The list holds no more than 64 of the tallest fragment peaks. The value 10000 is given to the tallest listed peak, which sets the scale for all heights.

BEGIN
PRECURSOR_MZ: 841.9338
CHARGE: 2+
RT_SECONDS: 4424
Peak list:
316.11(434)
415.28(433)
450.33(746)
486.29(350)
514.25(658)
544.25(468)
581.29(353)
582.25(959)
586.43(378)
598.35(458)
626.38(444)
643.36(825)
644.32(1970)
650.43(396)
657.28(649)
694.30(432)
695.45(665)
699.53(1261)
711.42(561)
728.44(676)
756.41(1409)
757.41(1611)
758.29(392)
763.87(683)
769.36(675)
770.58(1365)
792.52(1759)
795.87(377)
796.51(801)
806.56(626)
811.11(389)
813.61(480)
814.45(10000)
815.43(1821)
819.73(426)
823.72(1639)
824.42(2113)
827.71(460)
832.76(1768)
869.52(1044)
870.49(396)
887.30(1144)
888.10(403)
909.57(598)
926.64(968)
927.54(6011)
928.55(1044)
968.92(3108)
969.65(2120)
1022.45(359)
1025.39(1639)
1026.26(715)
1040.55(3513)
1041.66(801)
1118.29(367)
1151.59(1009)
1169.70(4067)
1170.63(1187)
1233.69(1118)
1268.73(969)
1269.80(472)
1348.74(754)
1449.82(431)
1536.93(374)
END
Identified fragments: [(415.28, "b4"), (450.33, "y4"), (486.29, "a5"), (514.25, "b5"), (643.36, "b6"), (644.32, "y5"), (699.53, "y12^2+"), (728.44, "a7"), (756.41, "b7"), (757.41, "y6"), (758.29, "y6 13C"), (763.87, "y13^2+"), (792.52, "y14^2+"), (796.51, "y7-H2O"), (814.45, "y7"), (815.43, "y7 13C"), (832.76, "precursor-H2O^2+"), (869.52, "b8"), (870.49, "b8 13C"), (909.57, "y8-H2O"), (926.64, "b9"), (927.54, "y8"), (928.55, "y8 13C"), (1040.55, "y9"), (1041.66, "y9 13C"), (1151.59, "y10-H2O"), (1169.70, "y10"), (1170.63, "y10 13C"), (1233.69, "b11"), (1268.73, "y11"), (1269.80, "y11 13C"), (1348.74, "b12"), (1449.82, "b13"), (1536.93, "b14")]
Sequence: VGEEVEIIGLH(+57.02)DTSK
Estimated probability: 90%
Mods: carbamidomethylation on H11 | Cleavages seen: 14 of 14 | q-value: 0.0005 | Protein match: Elongation factor Tu (tuf, A6QEK0) | Location: 239-253 | Neutral mass: 1681.853 Da

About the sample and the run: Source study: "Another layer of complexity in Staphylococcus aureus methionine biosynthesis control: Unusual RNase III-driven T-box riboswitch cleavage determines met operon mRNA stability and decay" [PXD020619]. The sample derives from Staphylococcus aureus subsp. aureus str. Newman. Experimental condition: strain: Newman; material: cells; medium: chemically defined medium without methionine; treatment: methionine addition after methionine deprivation; dose: 10 mM methionine; time: 240 min after methionine addition; method: Orbitrap Elite, label-free. Enzymatic digestion was performed using trypsin. The fragments were produced by CID. Fragments were measured at unit resolution, so match them within 0.5 m/z.